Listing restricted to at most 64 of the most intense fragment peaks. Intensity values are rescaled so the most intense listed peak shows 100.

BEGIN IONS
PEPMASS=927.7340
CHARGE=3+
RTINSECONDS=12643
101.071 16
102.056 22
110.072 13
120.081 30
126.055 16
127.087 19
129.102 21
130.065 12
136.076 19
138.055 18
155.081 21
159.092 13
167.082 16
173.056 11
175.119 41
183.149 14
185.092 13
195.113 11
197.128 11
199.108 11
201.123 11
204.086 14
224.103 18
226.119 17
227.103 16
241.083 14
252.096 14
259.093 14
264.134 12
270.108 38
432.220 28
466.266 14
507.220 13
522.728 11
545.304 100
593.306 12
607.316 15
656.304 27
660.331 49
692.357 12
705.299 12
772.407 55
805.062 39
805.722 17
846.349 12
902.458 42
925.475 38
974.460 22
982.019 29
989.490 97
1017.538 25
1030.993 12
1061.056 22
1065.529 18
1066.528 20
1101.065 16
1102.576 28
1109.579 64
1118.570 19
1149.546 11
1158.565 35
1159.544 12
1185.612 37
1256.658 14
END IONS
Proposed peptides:
1) DGPPSALGS(ph)RES(ph)LAT(ph)LSELDLGAER, 35%
2) DGPPS(ph)ALGSRES(ph)LAT(ph)LSELDLGAER, 25%
3) DGPPS(ph)ALGS(ph)RESLAT(ph)LSELDLGAER, 20%
Observed mass: 2780.180 Da
Ions assigned, taking the likeliest candidate: 175.119: y1 | 432.220: y4 | 545.304: y5 | 660.331: y6 | 902.458: y8 | 989.490: y9 | 1102.576: y10 | 173.056: b2 | 270.108: b3 | 1185.612: y11-H3PO4 | 593.306: y11-H3PO4 2+ | 1256.658: y12-H3PO4 | 252.096: b3-H2O | 507.220: b6-H2O | 466.266: PPSAL internal | 102.056: immonium E

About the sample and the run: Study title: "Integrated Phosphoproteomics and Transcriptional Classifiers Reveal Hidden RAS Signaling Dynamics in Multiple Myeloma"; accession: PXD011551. The origin of the sample is Homo sapiens. Sample conditions: health: multiple myeloma; strain: AMO-1; extract: phosphopeptide enrichment (Fe3+-IMAC). The peptides come from proteins digested with trypsin. Tandem mass spectra were obtained on Q Exactive Plus by means of HCD fragmentation.